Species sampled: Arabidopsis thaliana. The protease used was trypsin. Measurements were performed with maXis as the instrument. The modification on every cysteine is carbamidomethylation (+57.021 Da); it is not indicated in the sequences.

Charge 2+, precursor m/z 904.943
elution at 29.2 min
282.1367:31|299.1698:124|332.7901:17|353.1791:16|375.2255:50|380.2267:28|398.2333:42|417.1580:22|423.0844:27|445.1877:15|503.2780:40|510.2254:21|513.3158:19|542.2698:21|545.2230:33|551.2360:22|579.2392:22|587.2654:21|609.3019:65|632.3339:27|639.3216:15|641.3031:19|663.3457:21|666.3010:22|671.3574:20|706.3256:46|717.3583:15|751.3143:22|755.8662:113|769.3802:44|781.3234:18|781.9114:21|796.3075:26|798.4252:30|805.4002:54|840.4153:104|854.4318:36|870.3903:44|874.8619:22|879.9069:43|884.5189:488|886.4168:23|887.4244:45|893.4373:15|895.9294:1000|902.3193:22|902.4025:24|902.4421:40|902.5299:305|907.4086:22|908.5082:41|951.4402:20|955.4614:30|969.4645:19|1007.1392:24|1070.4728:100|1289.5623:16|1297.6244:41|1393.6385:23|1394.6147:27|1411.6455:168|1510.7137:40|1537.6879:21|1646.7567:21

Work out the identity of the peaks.
375.2255 [y3 +IDK], 503.2780 [y4 +Q], 632.3339 [y5 +E], 769.3802 [y6 +H], 840.4153 [y7 +A], 955.4614 [y8 +D], 1070.4728 [y9 +D], 1297.6244 [y11 +NL], 1411.6455 [y12 +N], 706.3256 [y12++], 1510.7137 [y13 +V], 755.8662 [y13++], 805.4002 [y14++ +V], 299.1698 [b3 +QAV], 398.2333 [b4 +V], 854.4318 [b8], 969.4645 [b9 +D], 1393.6385 [y12-H2O], 1394.6147 [y12-NH3], 380.2267 [b4-H2O], 609.3019 [b6-NH3], 951.4402 [b9-H2O], 1289.5623 [b12-NH3], 895.9294 [precursor-H2O++]

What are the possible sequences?
QAVVNNLDDAHEQIDK
Probability correct: 99%

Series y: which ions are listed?
y3, y4, y5, y6, y7, y8, y9, y11, y12, y13 and y14.

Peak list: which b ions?
b3, b4, b8 and b9.

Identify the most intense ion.
Peak m/z 895.9294 -> precursor-H2O++: the whole peptide after loss of water.